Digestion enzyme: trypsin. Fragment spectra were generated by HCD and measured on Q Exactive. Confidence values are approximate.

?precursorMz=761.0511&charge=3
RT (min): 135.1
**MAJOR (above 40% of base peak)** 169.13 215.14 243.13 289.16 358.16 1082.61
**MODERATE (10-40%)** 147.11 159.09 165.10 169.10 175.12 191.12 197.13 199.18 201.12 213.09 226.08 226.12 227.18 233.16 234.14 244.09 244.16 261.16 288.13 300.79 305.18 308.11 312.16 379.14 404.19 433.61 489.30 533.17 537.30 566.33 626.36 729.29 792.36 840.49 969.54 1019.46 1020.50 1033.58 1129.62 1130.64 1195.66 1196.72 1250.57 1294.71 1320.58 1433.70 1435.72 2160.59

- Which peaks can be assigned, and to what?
  147.11 = y1 | 201.12 = y4-NH3 2+ | 215.14 = a2 | 234.14 = y2 | 243.13 = b2 | 305.18 = y3 | 358.16 = b3 | 489.30 = y5 | 533.17 = int C(+57.02)ENE | 626.36 = y6 | 729.29 = int PVC(+57.02)ENE | 840.49 = y8 | 969.54 = y9 | 1082.61 = y10

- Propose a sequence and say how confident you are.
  {"LEDPVC(+57.02)ENEILETLHAIASK": "99%"}

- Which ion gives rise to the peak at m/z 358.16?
  Peak at m/z 358.16, assigned b3: the first 3 residues (LED), charge 1+.

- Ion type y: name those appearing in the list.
  y1, y2, y3, y5, y6, y8, y9 and y10.